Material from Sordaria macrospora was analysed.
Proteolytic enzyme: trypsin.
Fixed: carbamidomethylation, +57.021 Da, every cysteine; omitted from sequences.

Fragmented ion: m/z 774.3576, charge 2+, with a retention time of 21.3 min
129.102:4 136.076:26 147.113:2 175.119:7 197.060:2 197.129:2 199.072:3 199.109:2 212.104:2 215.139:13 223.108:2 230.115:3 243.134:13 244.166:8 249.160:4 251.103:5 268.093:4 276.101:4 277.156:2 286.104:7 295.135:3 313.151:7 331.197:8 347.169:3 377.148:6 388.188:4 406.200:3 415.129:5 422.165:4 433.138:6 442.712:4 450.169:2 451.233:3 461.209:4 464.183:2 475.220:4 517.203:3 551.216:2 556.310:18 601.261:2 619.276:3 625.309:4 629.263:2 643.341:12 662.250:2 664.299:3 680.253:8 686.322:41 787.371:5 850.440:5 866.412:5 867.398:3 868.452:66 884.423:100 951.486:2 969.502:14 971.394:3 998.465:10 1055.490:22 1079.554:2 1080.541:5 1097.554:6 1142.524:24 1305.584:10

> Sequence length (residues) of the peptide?
The peptide is 14 residues long.

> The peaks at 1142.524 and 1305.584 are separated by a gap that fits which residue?
Delta = 163.060; match: tyrosine (Y) (residue mass 163.063).

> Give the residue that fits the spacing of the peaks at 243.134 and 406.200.
The match is tyrosine (Y): gap 163.066, residue mass 163.063.

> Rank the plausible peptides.
ELYSGNPTPQNGDR
Match probability: 99%
Close rivals: none in contention

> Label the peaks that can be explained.
136.076 immonium Y, 175.119 y1, 199.109 internal PT, 212.104 internal NP, 215.139 a2, 223.108 internal YS-CO, 243.134 b2, 249.160 internal LY-CO, 251.103 internal YS, 277.156 internal LY, 313.151 internal NPT, 347.169 y3, 388.188 b3-H2O, 406.200 b3, 422.165 internal YSGN, 442.712 y8++, 461.209 y4, 475.220 b4-H2O, 664.299 b6, 686.322 y6, 787.371 y7, 866.412 y8-H2O, 867.398 y8-NH3, 884.423 y8, 998.465 y9, 1055.490 y10, 1142.524 y11, 1305.584 y12

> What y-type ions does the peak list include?
y1, y3, y4, y6, y7, y8, y9, y10, y11 and y12.